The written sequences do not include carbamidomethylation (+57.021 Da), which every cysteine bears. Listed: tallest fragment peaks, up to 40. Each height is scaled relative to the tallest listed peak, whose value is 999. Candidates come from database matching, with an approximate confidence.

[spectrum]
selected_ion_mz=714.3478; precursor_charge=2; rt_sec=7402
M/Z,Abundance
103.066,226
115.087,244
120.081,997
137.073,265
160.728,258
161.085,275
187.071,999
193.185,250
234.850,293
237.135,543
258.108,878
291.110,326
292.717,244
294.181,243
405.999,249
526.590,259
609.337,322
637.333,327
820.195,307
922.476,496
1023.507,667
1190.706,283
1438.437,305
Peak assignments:
ion	m/z
y2	294.181
y5	637.333
y9	1023.507
b2	187.071
b3	258.108
imm(F)	120.081
Interpretation: GEAFTGDLNTQFK 0.99
Modified residues: none | Formula: C63H94N16O22 | Theoretical neutral mass: 1426.6729 Da | Explained intensity: 44% | Cleavages seen: 5 of 12 | Protein match: Uncharacterized protein (LOC112292873, A9TKC4) | Location: 49-61 | Organism: Physcomitrium patens | Order not fixed by the main ion series: G1-E2, T5-L8, N9-Q11, F12-K13

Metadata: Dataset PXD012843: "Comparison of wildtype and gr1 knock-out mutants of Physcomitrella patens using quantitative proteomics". Sample source (organism): Physcomitrium patens. The sample: material: protonema; treatment: low light; mixed genotypes: wild type background (plastid roGFP2 sensor line) and gr1 knockout. Protease used: trypsin. MS/MS on Q Exactive, fragmentation by HCD.